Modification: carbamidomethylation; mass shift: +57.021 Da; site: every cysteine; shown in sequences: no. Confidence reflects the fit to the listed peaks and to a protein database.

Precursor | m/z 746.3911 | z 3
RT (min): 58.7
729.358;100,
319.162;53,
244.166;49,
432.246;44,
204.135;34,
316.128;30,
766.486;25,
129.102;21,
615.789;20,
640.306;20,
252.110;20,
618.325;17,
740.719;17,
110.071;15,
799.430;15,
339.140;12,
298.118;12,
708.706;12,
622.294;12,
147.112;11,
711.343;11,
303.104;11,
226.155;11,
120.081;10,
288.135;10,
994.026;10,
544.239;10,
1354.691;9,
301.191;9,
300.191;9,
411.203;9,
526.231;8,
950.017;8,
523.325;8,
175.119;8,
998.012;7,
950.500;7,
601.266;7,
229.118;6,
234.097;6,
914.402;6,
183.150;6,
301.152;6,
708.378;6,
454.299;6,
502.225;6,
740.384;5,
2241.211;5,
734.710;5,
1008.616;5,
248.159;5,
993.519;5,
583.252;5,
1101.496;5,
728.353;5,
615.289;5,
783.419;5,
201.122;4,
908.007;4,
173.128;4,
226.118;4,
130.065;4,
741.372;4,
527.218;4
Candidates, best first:
#1 GGHSSTLPESFENKPSKPIPK (good)
Modified residues: none
Molecular formula: C99H157N27O32
Calculated mass: 2236.1488 Da
Precursor mass error: +1.2 ppm
Explained intensity: 37%
Species: Homo sapiens
Precursor neutral mass: 2236.151 Da
Labelled peaks:
729.358;100 unassigned,
319.162;53 unassigned,
244.166;49 y2+,
432.246;44 unassigned,
204.135;34 unassigned,
316.128;30 unassigned,
766.486;25 y7+,
129.102;21 y1-H2O+,
615.789;20 unassigned,
640.306;20 b7+,
252.110;20 b3+,
618.325;17 unassigned,
740.719;17 p-NH3+++,
110.071;15 imm. H,
799.430;15 y14++,
339.140;12 b4+,
298.118;12 unassigned,
708.706;12 y19+++ iso1,
622.294;12 b7-H2O+,
147.112;11 y1+,
711.343;11 unassigned,
303.104;11 unassigned,
226.155;11 y2-H2O+,
120.081;10 imm. F,
288.135;10 unassigned,
994.026;10 y18++ iso1,
544.239;10 unassigned,
1354.691;9 unassigned,
301.191;9 unassigned,
300.191;9 unassigned,
411.203;9 unassigned,
526.231;8 unassigned,
950.017;8 y17++,
523.325;8 internal PSKPI,
175.119;8 unassigned,
998.012;7 unassigned,
950.500;7 unassigned,
601.266;7 unassigned,
229.118;6 unassigned,
234.097;6 b3-H2O+,
914.402;6 unassigned,
183.150;6 unassigned,
301.152;6 unassigned,
708.378;6 y19+++,
454.299;6 y4+,
502.225;6 unassigned,
740.384;5 p-H2O+++,
2241.211;5 unassigned,
734.710;5 unassigned,
1008.616;5 y9+,
248.159;5 unassigned,
993.519;5 y18++,
583.252;5 unassigned,
1101.496;5 unassigned,
728.353;5 unassigned,
615.289;5 unassigned,
783.419;5 unassigned,
201.122;4 unassigned,
908.007;4 unassigned,
173.128;4 unassigned,
226.118;4 unassigned,
130.065;4 unassigned,
741.372;4 unassigned,
527.218;4 b6+

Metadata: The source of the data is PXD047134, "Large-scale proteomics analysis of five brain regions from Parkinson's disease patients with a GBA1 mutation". Species of origin: Homo sapiens. Protease: trypsin. Mass spectrometer Q Exactive HF, fragmentation HCD.